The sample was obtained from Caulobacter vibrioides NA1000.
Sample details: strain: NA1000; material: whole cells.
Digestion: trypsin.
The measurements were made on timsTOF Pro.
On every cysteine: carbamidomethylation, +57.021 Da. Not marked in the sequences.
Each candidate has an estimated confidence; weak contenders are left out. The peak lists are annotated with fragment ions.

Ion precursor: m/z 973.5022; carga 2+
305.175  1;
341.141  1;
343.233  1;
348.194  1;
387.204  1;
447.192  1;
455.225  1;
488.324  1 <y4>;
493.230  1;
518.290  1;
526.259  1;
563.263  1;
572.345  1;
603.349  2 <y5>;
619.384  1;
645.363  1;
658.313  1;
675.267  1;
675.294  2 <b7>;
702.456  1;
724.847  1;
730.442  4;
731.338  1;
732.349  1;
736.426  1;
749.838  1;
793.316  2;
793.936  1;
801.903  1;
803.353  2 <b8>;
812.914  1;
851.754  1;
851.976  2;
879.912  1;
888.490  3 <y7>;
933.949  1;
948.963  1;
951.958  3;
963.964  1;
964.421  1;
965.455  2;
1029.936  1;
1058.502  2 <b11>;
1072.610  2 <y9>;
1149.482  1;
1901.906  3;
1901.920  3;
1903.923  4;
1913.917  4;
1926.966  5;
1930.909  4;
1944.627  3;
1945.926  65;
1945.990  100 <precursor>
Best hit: GTSDDKAQAAIWVDSLIR (90%)
Calculated mass: 1944.9905 Da; Error: -0.3 ppm; Share of listed intensity explained: 45%; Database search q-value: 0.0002; Protein: N-acyl-L-amino acid amidohydrolase (CCNA_03347, A0A0H3CEN1); Residues: 139-156; Organism: Caulobacter vibrioides